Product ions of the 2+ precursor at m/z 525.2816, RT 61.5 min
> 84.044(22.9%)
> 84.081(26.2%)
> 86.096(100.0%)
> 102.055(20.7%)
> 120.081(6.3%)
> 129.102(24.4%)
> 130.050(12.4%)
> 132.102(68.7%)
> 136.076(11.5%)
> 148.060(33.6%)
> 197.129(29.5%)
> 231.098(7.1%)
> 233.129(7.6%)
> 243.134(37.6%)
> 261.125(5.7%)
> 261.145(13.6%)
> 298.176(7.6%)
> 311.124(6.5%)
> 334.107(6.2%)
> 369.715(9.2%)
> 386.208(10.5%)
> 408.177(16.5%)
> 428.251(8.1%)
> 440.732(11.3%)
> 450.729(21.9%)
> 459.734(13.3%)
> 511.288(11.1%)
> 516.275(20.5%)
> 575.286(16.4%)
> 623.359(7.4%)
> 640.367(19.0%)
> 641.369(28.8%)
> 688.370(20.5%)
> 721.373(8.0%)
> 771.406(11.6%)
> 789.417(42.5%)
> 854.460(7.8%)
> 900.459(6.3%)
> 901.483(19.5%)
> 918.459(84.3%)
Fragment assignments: 132.102 [y1 +I], 261.145 [y2 +E], 428.251 [b4], 575.286 [b5 +M[Oxidation]], 688.370 [b6 +L], 789.417 [b7 +T], 918.459 [b8 +E], 459.734 [b8++], 243.134 [y2-H2O], 511.288 [b5-CH4SO], 771.406 [b7-H2O], 386.208 [b7-H2O++], 854.460 [b8-CH4SO], 450.729 [b8-H2O++], 516.275 [parent-H2O++], 231.098 [internal TE], 261.125 [internal M[Oxidation]L], 334.107 [internal ADM[Oxidation]], 84.044 [imm E-H2O], 84.081 [imm K-NH3], 86.096 [imm L/I], 102.055 [imm E]
Potential peptides:
  KLADM[Oxidation]LTEI	near certain, 99%
Formula: C45H80N10O16S | Calculated monoisotopic mass: 1048.5474 Da | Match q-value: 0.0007 | Protein: Glutaryl-CoA dehydrogenase, mitochondrial (GCDH, Q92947) | Residues: 335-343 | Protein's organism: Homo sapiens | Stretches of unproven order: K1-D4

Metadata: Material from Homo sapiens was analysed. The sample: run type: fraction series; strain: SK-N-MC expressing HLA-A*02:01; material: cells; health: Ewing sarcoma; treatment: interferon gamma; dose: 100 IU/mL; time: 24 h; extract: HLA class I peptides (bb7.2 immunoprecipitation); fraction: 7. The peptides were analyzed without enzymatic digestion. MS2 spectra: HCD, acquired on Orbitrap Fusion.